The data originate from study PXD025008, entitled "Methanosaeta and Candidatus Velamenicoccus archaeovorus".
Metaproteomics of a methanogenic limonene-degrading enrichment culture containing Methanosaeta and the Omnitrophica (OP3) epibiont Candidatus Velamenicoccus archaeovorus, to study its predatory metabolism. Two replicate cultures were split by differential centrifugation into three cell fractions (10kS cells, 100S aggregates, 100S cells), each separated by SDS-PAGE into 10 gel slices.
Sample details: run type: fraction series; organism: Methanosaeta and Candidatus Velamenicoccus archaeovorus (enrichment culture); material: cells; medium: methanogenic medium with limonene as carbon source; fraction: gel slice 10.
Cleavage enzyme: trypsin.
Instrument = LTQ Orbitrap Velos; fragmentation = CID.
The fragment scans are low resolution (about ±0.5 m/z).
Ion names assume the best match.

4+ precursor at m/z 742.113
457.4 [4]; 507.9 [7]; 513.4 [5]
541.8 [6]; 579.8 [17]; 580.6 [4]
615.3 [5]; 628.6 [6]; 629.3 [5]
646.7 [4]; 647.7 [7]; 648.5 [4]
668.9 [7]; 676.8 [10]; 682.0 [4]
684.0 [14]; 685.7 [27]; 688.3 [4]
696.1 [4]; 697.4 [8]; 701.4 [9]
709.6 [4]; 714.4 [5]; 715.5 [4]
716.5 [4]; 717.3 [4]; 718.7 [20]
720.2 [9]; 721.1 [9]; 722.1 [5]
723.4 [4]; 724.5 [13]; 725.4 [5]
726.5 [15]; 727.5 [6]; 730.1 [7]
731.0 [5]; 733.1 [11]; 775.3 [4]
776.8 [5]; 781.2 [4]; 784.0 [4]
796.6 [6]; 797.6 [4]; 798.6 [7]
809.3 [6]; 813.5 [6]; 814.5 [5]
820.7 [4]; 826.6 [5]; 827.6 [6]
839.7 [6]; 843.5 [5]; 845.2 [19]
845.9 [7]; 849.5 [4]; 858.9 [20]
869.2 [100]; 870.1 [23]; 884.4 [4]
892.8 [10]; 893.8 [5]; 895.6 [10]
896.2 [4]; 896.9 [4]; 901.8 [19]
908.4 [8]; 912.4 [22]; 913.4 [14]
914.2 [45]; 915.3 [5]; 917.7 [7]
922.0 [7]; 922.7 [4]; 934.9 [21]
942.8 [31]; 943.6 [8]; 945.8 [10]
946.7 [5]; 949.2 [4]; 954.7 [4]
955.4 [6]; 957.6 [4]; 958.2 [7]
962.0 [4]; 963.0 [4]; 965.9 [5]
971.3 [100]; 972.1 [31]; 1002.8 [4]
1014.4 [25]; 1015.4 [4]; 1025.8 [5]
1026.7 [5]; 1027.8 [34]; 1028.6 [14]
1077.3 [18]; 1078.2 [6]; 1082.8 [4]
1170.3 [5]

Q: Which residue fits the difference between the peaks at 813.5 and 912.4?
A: Difference 98.9, in line with valine (V) (residue mass 99.1).

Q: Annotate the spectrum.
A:
1014.4,y8
869.2,y14++
579.8,y14+++
942.8,y15++
971.3,y16++
1027.8,y17++
685.7,y17+++
1077.3,y18++
718.7,y18+++
714.4,b7
813.5,b8
912.4,b9
913.4,b9 13C
1015.4,y8 13C

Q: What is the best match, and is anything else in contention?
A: NIGNDISVVIGM[Oxidation]PSLFYDPENVDERR
Reliability: very high, 99%

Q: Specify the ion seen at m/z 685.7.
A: The peak at m/z 685.7 is y17+++: the last 17 residues (IGMPSLFYDPENVDERR), charge 3+.

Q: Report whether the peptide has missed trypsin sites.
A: 1; cleavage was missed after R25.

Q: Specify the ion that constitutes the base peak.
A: Identity of m/z 971.3: y16++ - the last 16 residues (GMPSLFYDPENVDERR), charge 2+.

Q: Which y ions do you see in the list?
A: y8, y14, y15, y16, y17 and y18.